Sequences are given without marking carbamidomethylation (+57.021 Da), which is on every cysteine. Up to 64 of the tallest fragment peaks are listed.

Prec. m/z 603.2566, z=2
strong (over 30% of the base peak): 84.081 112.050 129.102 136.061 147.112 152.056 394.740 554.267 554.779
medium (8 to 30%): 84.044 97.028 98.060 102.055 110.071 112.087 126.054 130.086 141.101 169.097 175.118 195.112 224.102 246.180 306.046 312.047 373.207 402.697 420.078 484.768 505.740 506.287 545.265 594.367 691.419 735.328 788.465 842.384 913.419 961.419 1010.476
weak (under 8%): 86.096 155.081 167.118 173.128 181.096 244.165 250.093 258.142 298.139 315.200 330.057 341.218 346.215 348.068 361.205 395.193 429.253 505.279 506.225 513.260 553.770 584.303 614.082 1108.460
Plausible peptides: {"EPAEPAAS[Phospho]EPK": 0.60}
Neutral mass: 1204.499 Da
Ion assignments: {"147.112": "y1", "244.165": "y2", "373.207": "y3", "298.139": "b3", "129.102": "y1-H2O", "130.086": "y1-NH3", "513.260": "y5-H3PO4", "584.303": "y6-H3PO4", "506.225": "b5-H2O", "735.328": "b8-H3PO4", "961.419": "b10-H3PO4", "102.055": "a1", "554.267": "p-H3PO4++", "395.193": "int(PAEP)", "84.044": "imm(E-H2O)", "84.081": "imm(K-NH3)"}

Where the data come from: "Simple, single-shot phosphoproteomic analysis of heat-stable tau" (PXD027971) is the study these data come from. The study covers Macaca mulatta and Rattus norvegicus. Enzyme: trypsin. Instrument: Q Exactive.